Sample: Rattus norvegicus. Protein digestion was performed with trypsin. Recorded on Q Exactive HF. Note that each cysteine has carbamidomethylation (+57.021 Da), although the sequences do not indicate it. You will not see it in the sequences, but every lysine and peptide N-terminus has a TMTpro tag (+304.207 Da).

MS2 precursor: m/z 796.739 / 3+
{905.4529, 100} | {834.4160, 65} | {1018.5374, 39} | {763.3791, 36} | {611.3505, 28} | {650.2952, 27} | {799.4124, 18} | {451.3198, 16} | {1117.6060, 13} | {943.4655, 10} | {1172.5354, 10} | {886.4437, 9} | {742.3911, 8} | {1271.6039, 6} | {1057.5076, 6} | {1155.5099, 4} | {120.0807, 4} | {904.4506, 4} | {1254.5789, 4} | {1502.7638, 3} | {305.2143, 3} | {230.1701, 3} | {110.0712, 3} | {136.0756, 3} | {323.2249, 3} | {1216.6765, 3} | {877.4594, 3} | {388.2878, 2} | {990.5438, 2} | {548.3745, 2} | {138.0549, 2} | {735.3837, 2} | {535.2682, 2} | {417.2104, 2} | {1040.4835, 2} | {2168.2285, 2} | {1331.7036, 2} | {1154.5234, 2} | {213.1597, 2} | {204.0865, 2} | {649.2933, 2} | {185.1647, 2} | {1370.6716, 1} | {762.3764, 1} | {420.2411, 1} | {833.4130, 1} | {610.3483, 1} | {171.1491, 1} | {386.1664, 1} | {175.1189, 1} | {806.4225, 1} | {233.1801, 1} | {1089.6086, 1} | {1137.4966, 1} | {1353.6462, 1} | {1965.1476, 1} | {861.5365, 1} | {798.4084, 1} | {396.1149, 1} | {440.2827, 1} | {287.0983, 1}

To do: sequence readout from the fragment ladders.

The precursor, m/z 796.739 with charge state 3+, has neutral mass 2387.195 Da.

y ladder, starting at 19.018 for water plus a proton, read from the C-terminus:
y1 451.3198: +432.3020 = K(+304.21)
y2 611.3505: +160.0307 = C(+57.02)
y3 742.3911: +131.0406 = M
y4 799.4124: +57.0213 = G
y5 886.4437: +87.0313 = S
y6 943.4655: +57.0218 = G
y7 1057.5076: +114.0421 = N
y8 1172.5354: +115.0278 = D
y9 1271.6039: +99.0685 = V
y10 1370.6716: +99.0677 = V
Difference between MH+ and the last y ion: 1017.53 = residues left unassigned

b ladder (N-terminus first), start = proton (1.007):
b1 420.2411: +419.2338 = D with the terminal +304.21
b2 535.2682: +115.0271 = D
b3 650.2952: +115.0270 = D
b4 763.3791: +113.0839 = L/I
b5 834.4160: +71.0369 = A
b6 905.4529: +71.0369 = A
b7 1018.5374: +113.0845 = L/I
b8 1117.6060: +99.0686 = V
b9 1216.6765: +99.0705 = V
b10 1331.7036: +115.0271 = D
b12 1502.7638: +171.0602 = possibly G + N

The spectrum is assigned to DDDIAALVVDNGSGMCK, calculated mass 2387.196 Da. The mass differences alone cannot distinguish L from I.

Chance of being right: 0.99
Identified fragments:
905.45 → b6
834.42 → b5
1018.54 → b7
763.38 → b4
611.35 → y2
650.30 → b3
799.41 → y4
451.32 → y1
1117.61 → b8
943.47 → y6
1172.54 → y8
886.44 → y5
742.39 → y3
1271.60 → y9
1057.51 → y7
1155.51 → y8-NH3
1254.58 → y9-NH3
1502.76 → b12
305.21 → cleaved tag
1216.68 → b9
877.46 → a6
990.54 → a7
735.38 → a4
535.27 → b2
1040.48 → y7-NH3
1331.70 → b10
1154.52 → y8-H2O
213.16 → int(LV)
185.16 → int(LV-CO)
1370.67 → y10
420.24 → b1
386.17 → int(VDNG)
806.42 → a5
1089.61 → a8
1353.65 → y10-NH3
287.10 → int(DNG)